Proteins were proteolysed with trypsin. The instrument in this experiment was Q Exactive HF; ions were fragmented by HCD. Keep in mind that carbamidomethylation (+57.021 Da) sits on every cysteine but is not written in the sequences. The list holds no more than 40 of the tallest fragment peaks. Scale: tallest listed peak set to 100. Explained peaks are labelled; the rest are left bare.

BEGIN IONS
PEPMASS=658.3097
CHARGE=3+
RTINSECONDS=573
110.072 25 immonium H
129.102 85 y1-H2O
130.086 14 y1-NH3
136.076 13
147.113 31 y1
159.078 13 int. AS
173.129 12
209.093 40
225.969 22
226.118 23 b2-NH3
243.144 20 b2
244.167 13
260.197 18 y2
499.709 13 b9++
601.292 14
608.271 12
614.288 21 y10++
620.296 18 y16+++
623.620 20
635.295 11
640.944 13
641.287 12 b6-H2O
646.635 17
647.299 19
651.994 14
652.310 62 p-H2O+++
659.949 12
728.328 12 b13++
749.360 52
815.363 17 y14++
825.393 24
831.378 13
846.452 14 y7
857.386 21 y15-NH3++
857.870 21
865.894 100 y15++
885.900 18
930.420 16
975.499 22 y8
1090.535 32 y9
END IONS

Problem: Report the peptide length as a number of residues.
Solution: 17 amino acid residues.

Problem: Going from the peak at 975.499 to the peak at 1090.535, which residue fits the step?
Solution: With a residue mass of 115.027, asparagine (N) with deamidation matches the gap of 115.036.

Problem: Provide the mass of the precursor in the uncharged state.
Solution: It is 1971.907 Da, since (m/z − 1.00728) × 3 gives that value.

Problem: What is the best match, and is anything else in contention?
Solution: NKTEDASHN[Deamidated]ESLQEELK
Estimated probability: 98%
Lower-ranked matches: none